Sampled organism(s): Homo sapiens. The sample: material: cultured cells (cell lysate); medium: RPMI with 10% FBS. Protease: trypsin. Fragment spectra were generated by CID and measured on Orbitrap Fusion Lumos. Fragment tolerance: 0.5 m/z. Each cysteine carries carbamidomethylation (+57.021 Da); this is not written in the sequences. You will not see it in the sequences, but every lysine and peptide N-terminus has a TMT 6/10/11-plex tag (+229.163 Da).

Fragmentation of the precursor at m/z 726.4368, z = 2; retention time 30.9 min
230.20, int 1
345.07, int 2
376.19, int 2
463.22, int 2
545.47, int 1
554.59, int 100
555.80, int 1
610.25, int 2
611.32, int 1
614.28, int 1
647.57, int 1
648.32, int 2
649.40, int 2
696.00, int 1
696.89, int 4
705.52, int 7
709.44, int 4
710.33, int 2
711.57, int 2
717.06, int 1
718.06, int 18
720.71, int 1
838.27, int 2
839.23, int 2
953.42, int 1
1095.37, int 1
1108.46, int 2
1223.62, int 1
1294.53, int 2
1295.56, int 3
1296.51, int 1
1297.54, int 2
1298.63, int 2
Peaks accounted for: {"554.59": "y7^2", "718.06": "p-NH3^2", "709.44": "y4", "463.22": "y2", "710.33": "y4 13C", "376.19": "y1", "610.25": "y3"}
Call: DLREVFSK
ID confidence: 99%
Mods: only the fixed ones | Chemical formula: C60[13C]8H112N14[15N]2O18 | Theoretical neutral mass: 1450.8550 Da | Precursor mass error: +2.8 ppm | Intensity explained: 73% | Bonds covered: 5 of 7 | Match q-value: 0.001 | From protein: Transformer-2 protein homolog beta (TRA2B, P62995) | Protein positions: 133-140 | Species: Homo sapiens | Measured neutral mass: 1450.859 Da | Stretches of unproven order: L2-E4